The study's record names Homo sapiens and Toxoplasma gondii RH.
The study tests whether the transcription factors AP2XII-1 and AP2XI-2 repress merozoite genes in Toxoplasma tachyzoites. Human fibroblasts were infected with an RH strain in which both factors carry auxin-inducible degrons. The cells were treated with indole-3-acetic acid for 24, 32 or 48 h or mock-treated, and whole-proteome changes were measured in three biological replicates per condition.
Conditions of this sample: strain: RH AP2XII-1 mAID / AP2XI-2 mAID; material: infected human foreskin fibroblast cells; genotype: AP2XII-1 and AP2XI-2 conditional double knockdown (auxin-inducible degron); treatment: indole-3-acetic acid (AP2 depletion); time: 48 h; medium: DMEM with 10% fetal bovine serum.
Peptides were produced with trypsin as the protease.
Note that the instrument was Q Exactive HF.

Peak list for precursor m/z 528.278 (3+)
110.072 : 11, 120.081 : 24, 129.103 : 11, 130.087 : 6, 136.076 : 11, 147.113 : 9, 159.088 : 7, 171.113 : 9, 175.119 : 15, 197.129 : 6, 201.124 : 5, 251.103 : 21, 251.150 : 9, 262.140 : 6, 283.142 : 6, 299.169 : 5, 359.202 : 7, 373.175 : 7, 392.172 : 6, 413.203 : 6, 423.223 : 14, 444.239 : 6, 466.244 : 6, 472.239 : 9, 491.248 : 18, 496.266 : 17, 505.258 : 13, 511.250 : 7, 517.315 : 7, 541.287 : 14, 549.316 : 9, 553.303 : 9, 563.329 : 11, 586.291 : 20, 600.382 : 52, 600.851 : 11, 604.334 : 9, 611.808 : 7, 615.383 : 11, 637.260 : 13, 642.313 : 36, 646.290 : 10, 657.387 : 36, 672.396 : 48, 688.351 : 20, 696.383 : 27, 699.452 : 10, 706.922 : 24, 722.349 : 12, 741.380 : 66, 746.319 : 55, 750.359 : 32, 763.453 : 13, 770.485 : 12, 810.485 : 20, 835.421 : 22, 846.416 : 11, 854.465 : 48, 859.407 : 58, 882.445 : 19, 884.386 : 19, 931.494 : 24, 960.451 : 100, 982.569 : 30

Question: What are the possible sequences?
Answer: DYTVLHLVHLGC[Carbamidomethyl]R
Reliability: very strong

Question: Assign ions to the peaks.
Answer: 110.072 = imm(H) | 136.076 = imm(Y) | 175.119 = y1+ | 251.103 = a2+ | 392.172 = y3+ | 496.266 = y8++ | 505.258 = y4+ | 642.313 = y5+ | 741.380 = y6+ | 854.465 = y7+
Further peaks fit a co-eluting peptide: VAETAVQMFITQDK, 3+, precursor 527.61. Ions: 147.113 = y1+ | 171.113 = b2+ | 262.140 = y2+ | 472.239 = b5+ | 491.248 = y4+ | 604.334 = y5+ | 882.445 = y7+